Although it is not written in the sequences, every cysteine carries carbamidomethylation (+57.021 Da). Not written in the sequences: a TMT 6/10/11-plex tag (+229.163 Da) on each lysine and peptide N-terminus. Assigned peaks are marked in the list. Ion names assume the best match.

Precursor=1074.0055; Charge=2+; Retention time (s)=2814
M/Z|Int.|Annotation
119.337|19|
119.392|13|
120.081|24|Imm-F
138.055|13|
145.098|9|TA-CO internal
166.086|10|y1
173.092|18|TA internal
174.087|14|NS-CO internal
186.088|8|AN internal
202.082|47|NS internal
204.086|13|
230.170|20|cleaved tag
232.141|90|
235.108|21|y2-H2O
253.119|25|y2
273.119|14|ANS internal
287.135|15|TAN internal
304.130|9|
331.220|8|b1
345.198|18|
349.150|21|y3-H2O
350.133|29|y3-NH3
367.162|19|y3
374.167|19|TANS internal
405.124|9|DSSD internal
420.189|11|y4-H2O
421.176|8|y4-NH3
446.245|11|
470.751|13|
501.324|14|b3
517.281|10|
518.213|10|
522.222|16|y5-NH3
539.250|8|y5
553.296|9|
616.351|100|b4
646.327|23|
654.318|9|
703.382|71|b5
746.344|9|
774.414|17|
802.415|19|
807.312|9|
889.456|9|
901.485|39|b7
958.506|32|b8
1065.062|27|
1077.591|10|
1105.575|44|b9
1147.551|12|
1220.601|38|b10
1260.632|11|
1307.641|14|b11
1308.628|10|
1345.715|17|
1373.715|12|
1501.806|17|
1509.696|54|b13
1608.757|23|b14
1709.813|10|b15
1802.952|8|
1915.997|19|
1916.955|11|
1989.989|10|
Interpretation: TGLDSPTGFDSSDVTANSF
Estimated probability: 0.99
Could also be: n/a
PTMs: only the fixed ones; Elemental formula: C89[13C]4H140N21[15N]O36; Precursor mass error: +2.8 ppm; Share of listed intensity explained: 62%; Backbone bonds with an ion: 15 of 18; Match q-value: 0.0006; Protein match: Fibronectin (Fn1, P04937); Residues: 1446-1464; Precursor neutral mass: 2145.996 Da; Peptide ends: one end was not made by the enzyme

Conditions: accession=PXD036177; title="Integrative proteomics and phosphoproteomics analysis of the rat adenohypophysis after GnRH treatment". The sample comes from Rattus norvegicus. Recorded for this sample: material: adenohypophysis; multiplexed conditions: negative control and GnRH (gonadorelin) treated. The sample was digested using trypsin. Instrument: Q Exactive HF (fragmentation by HCD).